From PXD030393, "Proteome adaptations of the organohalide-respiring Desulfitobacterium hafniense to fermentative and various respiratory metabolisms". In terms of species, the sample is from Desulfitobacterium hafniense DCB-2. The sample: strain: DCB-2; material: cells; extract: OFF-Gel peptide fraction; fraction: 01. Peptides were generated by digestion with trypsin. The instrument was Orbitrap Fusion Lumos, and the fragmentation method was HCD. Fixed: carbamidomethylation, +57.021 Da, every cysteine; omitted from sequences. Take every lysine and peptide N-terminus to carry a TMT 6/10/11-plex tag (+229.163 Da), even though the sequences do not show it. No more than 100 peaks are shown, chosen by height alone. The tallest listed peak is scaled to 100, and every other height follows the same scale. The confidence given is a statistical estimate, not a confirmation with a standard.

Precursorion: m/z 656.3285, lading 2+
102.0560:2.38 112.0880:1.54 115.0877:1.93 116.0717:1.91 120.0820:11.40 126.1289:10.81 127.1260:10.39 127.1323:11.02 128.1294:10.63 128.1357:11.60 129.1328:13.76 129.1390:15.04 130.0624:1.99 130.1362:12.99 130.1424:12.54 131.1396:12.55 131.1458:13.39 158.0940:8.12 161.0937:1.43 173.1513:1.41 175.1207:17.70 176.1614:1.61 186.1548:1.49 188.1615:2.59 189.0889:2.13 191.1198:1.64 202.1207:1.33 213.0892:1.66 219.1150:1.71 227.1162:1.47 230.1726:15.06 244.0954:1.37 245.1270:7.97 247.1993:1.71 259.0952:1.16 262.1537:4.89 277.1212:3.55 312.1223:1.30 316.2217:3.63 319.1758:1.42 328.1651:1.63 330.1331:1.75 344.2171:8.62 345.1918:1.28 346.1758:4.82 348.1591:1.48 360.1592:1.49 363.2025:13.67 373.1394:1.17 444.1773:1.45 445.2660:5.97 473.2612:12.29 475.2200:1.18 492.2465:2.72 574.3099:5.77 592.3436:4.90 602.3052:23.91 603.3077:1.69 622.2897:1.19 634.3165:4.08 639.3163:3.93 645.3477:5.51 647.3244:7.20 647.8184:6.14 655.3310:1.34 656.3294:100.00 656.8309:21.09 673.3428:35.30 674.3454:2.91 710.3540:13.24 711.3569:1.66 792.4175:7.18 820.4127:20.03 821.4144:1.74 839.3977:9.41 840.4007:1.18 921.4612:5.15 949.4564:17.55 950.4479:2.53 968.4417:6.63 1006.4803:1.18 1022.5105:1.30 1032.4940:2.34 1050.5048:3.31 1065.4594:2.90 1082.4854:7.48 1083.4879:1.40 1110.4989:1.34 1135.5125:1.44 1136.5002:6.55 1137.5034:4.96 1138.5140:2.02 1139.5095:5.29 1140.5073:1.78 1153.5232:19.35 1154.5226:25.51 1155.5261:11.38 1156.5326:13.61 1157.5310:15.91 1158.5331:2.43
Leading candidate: NEEAFETSR (firm)
Mods: only the fixed ones; Chemical formula: C52[13C]4H87N14[15N]O21; Error: +9.1 ppm; Protein's organism: Desulfitobacterium hafniense; Measured neutral mass: 1310.642 Da
Assignments:
102.0560 → immonium E
112.0880 → immonium R-NH3
120.0820 → immonium F
126.1289 → tag reporter
127.1260 → tag reporter
127.1323 → tag reporter
128.1294 → tag reporter
128.1357 → tag reporter
129.1328 → tag reporter
129.1390 → tag reporter
130.1362 → tag reporter
130.1424 → tag reporter
131.1396 → tag reporter
131.1458 → tag reporter
158.0940 → y1-NH3
161.0937 → internal-TS-CO
175.1207 → y1
189.0889 → internal-TS
191.1198 → internal-AF-CO
219.1150 → internal-AF
230.1726 → intact tag
245.1270 → y2-NH3
259.0952 → internal-EE
262.1537 → y2
277.1212 → internal-FE
312.1223 → internal-EEA-H2O
316.2217 → a1
330.1331 → internal-EEA
344.2171 → b1
345.1918 → y3-H2O
346.1758 → y3-NH3
348.1591 → internal-EAF
363.2025 → y3
445.2660 → a2
473.2612 → b2
475.2200 → y4-NH3
492.2465 → y4
574.3099 → a3
602.3052 → b3
603.3077 → b3 13C
622.2897 → y5-NH3
639.3163 → y5
645.3477 → a4
647.3244 → p-H2O^2
656.3294 → p^2
656.8309 → p^2 13C
673.3428 → b4
674.3454 → b4 13C
710.3540 → y6
711.3569 → y6 13C
792.4175 → a5
820.4127 → b5
821.4144 → b5 13C
839.3977 → y7
840.4007 → y7 13C
921.4612 → a6
949.4564 → b6
968.4417 → y8
1022.5105 → a7
1032.4940 → b7-H2O
1050.5048 → b7